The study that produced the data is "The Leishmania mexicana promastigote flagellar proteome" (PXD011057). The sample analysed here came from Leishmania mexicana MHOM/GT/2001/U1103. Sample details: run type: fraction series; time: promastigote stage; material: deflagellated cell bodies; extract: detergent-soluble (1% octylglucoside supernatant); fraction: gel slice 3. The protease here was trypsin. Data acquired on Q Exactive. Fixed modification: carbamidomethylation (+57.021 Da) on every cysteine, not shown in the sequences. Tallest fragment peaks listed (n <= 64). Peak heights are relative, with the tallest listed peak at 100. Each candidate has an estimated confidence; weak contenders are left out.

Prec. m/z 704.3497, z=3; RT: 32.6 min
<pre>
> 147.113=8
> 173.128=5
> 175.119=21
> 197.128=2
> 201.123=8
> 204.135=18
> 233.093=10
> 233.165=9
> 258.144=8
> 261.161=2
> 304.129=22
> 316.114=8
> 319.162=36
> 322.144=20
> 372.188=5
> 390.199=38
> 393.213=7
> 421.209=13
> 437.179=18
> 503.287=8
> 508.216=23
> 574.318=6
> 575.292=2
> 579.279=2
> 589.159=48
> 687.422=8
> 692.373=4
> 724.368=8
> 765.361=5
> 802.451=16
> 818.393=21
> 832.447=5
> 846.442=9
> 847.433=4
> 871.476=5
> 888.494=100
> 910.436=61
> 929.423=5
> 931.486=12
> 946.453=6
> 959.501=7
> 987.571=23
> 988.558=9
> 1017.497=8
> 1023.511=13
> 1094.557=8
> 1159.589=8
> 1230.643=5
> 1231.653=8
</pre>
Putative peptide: KTLSM(+15.99)FADIAAQDEAIAN(+0.98)GK, 0.99
Modifications: oxidation on M5 and deamidation on N18; Theoretical neutral mass: 2110.0252 Da; Intensity explained: 37%; Bonds covered: 12 of 19; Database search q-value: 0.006; Taxon: Leishmania mexicana; Observed mass: 2110.027 Da
Fragment annotation: 147.113 (y1), 204.135 (y2), 316.114 (int(DEA)), 319.162 (y3), 372.188 (y4-H2O), 390.199 (y4), 503.287 (y5), 574.318 (y6), 724.368 (b6), 818.393 (y8), 846.442 (b8-CH4SO), 910.436 (b8), 929.423 (y9-NH3), 946.453 (y9), 1017.497 (y10), 1023.511 (b9), 1094.557 (b10)